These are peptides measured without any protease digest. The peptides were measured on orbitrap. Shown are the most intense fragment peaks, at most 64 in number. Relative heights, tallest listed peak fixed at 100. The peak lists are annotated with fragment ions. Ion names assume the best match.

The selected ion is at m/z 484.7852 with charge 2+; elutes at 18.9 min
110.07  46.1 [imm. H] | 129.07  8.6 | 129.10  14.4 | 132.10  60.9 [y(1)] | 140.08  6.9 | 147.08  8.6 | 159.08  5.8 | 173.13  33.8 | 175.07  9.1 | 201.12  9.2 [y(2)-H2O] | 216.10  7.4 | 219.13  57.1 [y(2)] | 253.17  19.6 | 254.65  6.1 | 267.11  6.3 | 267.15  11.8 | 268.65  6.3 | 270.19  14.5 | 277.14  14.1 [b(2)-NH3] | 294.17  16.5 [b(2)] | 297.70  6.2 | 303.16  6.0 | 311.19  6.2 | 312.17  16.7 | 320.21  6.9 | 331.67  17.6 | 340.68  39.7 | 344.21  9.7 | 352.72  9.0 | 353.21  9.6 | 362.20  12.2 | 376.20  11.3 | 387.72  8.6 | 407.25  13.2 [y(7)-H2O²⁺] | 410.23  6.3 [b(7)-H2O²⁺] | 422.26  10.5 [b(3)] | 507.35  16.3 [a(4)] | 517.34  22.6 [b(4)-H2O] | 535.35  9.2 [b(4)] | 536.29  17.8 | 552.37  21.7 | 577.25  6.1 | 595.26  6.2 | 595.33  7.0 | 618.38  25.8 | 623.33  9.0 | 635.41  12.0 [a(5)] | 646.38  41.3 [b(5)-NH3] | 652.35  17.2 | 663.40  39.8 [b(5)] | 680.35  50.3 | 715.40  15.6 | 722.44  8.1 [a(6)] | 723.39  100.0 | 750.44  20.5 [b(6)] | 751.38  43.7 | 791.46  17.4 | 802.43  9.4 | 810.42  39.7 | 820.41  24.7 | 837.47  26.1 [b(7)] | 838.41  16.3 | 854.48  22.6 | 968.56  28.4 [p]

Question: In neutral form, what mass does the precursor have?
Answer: 967.556 Da, obtained as 2 × (m/z − 1.00728).

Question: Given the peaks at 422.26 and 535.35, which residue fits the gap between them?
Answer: For a gap of 113.09, the match is leucine or isoleucine (L/I), with residue mass 113.08.

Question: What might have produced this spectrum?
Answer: HRKIQSSL [very high]
Probable second peptide in the scan: IRHESGASI [z=2] - 270.19 -> b(2), 536.29 -> b(4), 623.33 -> b(5), 680.35 -> b(6), 751.38 -> b(7), 838.41 -> b(8)